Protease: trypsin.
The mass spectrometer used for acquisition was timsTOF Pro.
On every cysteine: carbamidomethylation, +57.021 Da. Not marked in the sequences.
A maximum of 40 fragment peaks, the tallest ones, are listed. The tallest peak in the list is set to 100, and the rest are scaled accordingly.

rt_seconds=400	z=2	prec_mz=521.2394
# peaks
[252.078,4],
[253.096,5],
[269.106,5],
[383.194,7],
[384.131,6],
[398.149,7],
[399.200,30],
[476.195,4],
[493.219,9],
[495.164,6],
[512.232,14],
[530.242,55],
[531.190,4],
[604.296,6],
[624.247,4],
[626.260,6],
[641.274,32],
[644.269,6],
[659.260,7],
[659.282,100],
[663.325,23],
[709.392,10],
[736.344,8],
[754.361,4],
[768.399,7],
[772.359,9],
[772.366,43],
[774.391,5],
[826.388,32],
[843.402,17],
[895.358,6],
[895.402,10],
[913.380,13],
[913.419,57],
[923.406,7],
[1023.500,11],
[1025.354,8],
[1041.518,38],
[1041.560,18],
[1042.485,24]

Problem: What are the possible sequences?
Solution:
  [-17.0265]-QSALEMHDK - 0.99

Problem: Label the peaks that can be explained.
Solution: internal HD 253.096, internal MH 269.106, b4 383.194, internal MHD 384.131, internal EMH 398.149, y3 399.200, b5 512.232, y4 530.242, b6-NH3 626.260, y5-H2O 641.274, y5 659.282, y6-H2O 754.361, y6 772.366, y7-NH3 826.388, y7 843.402, b8 895.358, y8-NH3 913.419

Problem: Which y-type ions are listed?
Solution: y3, y4, y5, y6 and y7.